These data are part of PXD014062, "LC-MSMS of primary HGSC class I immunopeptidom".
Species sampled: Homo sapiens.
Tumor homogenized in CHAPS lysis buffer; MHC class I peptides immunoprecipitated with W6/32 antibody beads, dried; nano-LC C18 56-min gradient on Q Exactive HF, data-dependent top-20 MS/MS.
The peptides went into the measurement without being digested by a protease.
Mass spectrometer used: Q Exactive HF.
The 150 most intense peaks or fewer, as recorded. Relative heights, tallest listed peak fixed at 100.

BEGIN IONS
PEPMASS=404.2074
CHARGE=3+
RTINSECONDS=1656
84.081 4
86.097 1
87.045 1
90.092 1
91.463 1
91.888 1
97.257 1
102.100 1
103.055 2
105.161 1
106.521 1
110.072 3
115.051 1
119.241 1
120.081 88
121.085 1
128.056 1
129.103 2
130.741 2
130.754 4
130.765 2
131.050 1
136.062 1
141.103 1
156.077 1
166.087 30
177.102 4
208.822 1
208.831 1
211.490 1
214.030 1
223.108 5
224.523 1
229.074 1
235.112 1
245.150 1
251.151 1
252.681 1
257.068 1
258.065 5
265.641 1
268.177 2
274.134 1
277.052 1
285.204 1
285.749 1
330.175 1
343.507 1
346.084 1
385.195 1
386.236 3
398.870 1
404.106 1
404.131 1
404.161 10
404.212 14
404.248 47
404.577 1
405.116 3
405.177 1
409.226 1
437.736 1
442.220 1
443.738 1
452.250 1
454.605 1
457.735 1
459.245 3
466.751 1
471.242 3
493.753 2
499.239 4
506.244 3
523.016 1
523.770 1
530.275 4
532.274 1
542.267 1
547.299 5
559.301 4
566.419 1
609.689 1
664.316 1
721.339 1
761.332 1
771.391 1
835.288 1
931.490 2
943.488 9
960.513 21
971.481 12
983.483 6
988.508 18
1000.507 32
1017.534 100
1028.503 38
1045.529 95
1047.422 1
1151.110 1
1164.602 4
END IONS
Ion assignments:
84.08: immonium K-NH3
115.05: internal GG
120.08: immonium F
121.09: immonium F isotope
166.09: y1
223.11: y2
265.64: b4-NH3++
268.18: b2-NH3
285.20: b2
385.20: internal NRGG
409.23: b6++
437.74: b7++
457.74: b8-NH3++
530.28: b4-NH3
547.30: b4
664.32: y7
761.33: y8-H2O
931.49: b8
960.51: a9
971.48: b9-NH3
988.51: b9
1017.53: a10
1028.50: b10-NH3
1045.53: b10
Call: KRFDNRGGGGF - fairly confident
Modifications: none
Matched intensity: 68%
Bond coverage: 7 of 10
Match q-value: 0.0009
Protein: Heterogeneous nuclear ribonucleoprotein U-like protein 1 (HNRNPUL1, Q9BUJ2)
Organism: Homo sapiens
Observed mass: 1209.600 Da
Order not shown by the fragments: K1-R2, F3-D4, N5-R6